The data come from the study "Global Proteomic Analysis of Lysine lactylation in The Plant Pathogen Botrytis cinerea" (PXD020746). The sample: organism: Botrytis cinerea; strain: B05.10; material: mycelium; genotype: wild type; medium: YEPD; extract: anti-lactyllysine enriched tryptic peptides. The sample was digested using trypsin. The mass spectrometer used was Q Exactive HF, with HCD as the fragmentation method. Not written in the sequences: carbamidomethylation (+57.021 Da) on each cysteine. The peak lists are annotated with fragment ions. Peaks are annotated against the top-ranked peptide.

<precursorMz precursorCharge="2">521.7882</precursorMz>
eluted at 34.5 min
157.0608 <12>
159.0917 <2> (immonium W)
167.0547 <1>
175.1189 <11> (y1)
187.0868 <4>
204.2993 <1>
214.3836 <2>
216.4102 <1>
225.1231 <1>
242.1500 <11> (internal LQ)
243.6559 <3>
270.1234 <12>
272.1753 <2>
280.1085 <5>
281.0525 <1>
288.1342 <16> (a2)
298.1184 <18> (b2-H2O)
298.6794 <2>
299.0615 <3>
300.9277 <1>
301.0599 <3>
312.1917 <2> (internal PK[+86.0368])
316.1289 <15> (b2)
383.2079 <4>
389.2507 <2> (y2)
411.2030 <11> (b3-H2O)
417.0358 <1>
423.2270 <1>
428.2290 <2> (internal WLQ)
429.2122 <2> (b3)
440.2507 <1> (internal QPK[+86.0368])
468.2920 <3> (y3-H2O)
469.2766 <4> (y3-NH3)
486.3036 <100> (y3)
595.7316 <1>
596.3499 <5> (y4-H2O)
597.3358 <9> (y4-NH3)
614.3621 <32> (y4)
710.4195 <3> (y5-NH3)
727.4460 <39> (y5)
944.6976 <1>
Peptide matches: {"EWLQPK[+86.0368]R": "90%"}
Monoisotopic mass: 1041.5607 Da | Intensity explained: 82% | Cleavages seen: 5 of 6 | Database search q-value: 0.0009 | Residues the ladder does not order: E1-W2